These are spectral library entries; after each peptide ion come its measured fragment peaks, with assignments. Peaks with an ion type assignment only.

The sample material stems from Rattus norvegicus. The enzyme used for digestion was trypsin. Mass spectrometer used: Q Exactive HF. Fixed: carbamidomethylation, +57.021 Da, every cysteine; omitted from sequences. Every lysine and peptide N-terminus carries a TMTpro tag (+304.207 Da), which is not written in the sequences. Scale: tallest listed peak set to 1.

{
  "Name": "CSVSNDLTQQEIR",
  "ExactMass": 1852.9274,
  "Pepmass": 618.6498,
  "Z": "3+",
  "data": [[175.119, 0.26, "y1"], [202.082, 0.12, "internal-SN"], [230.077, 0.07, "internal-ND"], [230.114, 0.11, "internal-TQ"], [288.203, 0.22, "y2"], [305.214, 0.08, "tag ion"], [317.109, 0.18, "internal-SND"], [417.246, 0.12, "y3"], [465.245, 0.31, "b1"], [524.282, 0.08, "a2"], [528.277, 0.05, "y4-NH3"], [534.267, 0.21, "b2-H2O"], [545.304, 0.26, "y4"], [552.277, 0.62, "b2"], [623.351, 0.24, "a3"], [633.334, 0.08, "b3-H2O"], [651.346, 0.52, "b3"], [655.352, 0.10, "y5-H2O"], [656.335, 0.14, "y5-NH3"], [673.363, 0.37, "y5"], [720.366, 0.09, "b4-H2O"], [738.377, 0.29, "b4"], [757.385, 0.06, "y6-NH3"], [774.410, 1.00, "y6"], [852.417, 0.06, "b5"], [887.494, 0.32, "y7"], [950.420, 0.05, "b6-NH3"], [967.447, 0.58, "b6"], [1002.521, 0.18, "y8"], [1116.565, 0.13, "y9"], [1186.572, 0.06, "y10-NH3"], [1203.596, 0.19, "y10"]]
}
P(correct): 99%

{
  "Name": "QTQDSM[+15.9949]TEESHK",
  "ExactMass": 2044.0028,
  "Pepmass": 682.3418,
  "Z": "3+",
  "data": [[110.071, 0.33, "immonium H"], [305.214, 0.24, "tag ion"], [338.209, 0.24, "y3++"], [433.273, 0.27, "b1"], [451.320, 0.73, "y1"], [467.252, 0.12, "y5++"], [534.320, 0.15, "b2"], [588.379, 1.00, "y2"], [662.378, 0.16, "b3"], [675.410, 0.45, "y3"], [777.406, 0.58, "b4"], [804.453, 0.23, "y4"], [864.436, 0.34, "b5"], [933.497, 0.12, "y5"], [947.476, 0.16, "b6-CH4SO"], [1034.542, 0.30, "y6"], [1393.639, 0.11, "b10-CH4SO"]]
}
P(correct): 99%

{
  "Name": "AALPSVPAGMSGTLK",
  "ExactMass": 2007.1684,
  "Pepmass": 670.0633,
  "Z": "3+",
  "data": [[141.102, 0.12, "internal-PA-CO"], [169.097, 0.13, "internal-PA"], [226.118, 0.36, "internal-PAG"], [305.214, 0.06, "tag ion"], [357.159, 0.05, "internal-PAGM"], [376.251, 0.11, "b1"], [444.191, 0.05, "internal-PAGMS"], [447.288, 0.33, "b2"], [451.320, 0.57, "y1"], [532.377, 0.07, "a3"], [560.372, 1.00, "b3"], [564.404, 0.29, "y2"], [665.452, 0.14, "y3"], [704.462, 0.07, "y4-H2O"], [716.463, 0.05, "a5"], [722.473, 0.29, "y4"], [726.447, 0.47, "b5-H2O"], [744.457, 0.47, "b5"], [791.494, 0.13, "y5-H2O"], [809.505, 0.33, "y5"], [815.531, 0.17, "a6"], [825.515, 0.37, "b6-H2O"], [843.525, 0.62, "b6"], [940.545, 0.06, "y6"], [979.556, 0.07, "y7-H2O"], [997.566, 0.13, "y7"], [1068.612, 0.07, "y8"], [1147.646, 0.12, "y9-H2O"], [1165.656, 0.25, "y9"]]
}
P(correct): 99%

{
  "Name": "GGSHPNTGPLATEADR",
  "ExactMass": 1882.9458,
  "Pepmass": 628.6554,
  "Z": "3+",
  "data": [[110.071, 0.51, "immonium H"], [175.119, 0.38, "y1"], [184.108, 0.09, "internal-PN-CO"], [212.103, 0.27, "internal-PN"], [313.150, 0.07, "internal-PNT"], [361.183, 0.12, "y3"], [419.257, 0.09, "b2"], [478.294, 0.11, "a3"], [488.279, 0.07, "b3-H2O"], [490.225, 0.05, "y4"], [497.754, 0.05, "b8-H2O++"], [506.289, 0.58, "b3"], [591.273, 0.23, "y5"], [611.828, 0.06, "b10++"], [615.353, 0.82, "a4"], [625.338, 0.12, "b4-H2O"], [643.348, 1.00, "b4"], [662.310, 0.34, "y6"], [775.394, 0.14, "y7"], [826.449, 0.10, "a6"], [854.443, 0.22, "b6"], [872.447, 0.75, "y8"], [929.468, 0.74, "y9"], [937.480, 0.09, "b7-H2O"], [1012.509, 0.19, "b8"], [1030.516, 0.62, "y10"], [1127.534, 0.11, "y11-NH3"], [1144.559, 0.39, "y11"], [1224.587, 0.22, "y12-NH3"], [1241.612, 0.73, "y12"]]
}
P(correct): 99%

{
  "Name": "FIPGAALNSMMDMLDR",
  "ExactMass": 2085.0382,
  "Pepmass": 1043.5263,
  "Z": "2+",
  "data": [[175.119, 0.17, "y1"], [297.156, 0.03, "internal-PGAA"], [305.214, 0.07, "tag ion"], [424.288, 0.15, "a1"], [452.283, 0.68, "b1"], [534.270, 0.30, "y4"], [537.372, 0.12, "a2"], [565.367, 0.45, "b2"], [649.297, 0.03, "y5"], [719.441, 0.02, "b4"], [780.337, 0.02, "y6"], [790.478, 0.05, "b5"], [861.515, 0.07, "b6"], [911.378, 0.03, "y7"], [974.599, 0.03, "b7"], [998.410, 0.05, "y8"], [1095.427, 0.03, "y9-NH3"], [1112.453, 0.06, "y9"], [1175.675, 0.03, "b9"], [1225.537, 0.05, "y10"], [1296.574, 0.07, "y11"], [1367.612, 0.03, "y12"], [1424.633, 0.07, "y13"], [1504.665, 0.08, "y14-NH3"], [1521.685, 1.00, "y14"], [1634.770, 0.16, "y15"], [2086.043, 0.63, "p"]]
}
P(correct): 99%

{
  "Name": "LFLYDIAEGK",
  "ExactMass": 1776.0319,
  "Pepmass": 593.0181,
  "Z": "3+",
  "data": [[120.081, 0.03, "immonium F"], [136.076, 0.32, "immonium Y"], [157.134, 0.01, "internal-IA-CO"], [173.092, 0.04, "internal-AE-CO"], [185.129, 0.02, "internal-IA"], [201.087, 0.04, "internal-AE"], [201.123, 0.05, "internal-DI-CO"], [226.164, 0.03, "y1++"], [229.118, 0.02, "internal-DI"], [279.098, 0.14, "internal-YD"], [305.214, 0.05, "tag ion"], [390.304, 0.04, "a1"], [392.182, 0.05, "internal-LYD"], [418.299, 0.17, "b1"], [451.320, 0.12, "y1"], [508.341, 0.49, "y2"], [537.373, 0.03, "a2"], [565.367, 0.41, "b2"], [619.374, 0.07, "y3-H2O"], [637.384, 0.28, "y3"], [650.456, 0.04, "a3"], [678.451, 0.59, "b3"], [690.410, 0.02, "y4-H2O"], [708.421, 0.24, "y4"], [813.519, 0.02, "a4"], [821.505, 0.01, "y5"], [841.514, 0.10, "b4"], [936.529, 0.01, "y6"], [956.541, 1.00, "b5"], [1069.629, 0.02, "b6"]]
}
P(correct): 99%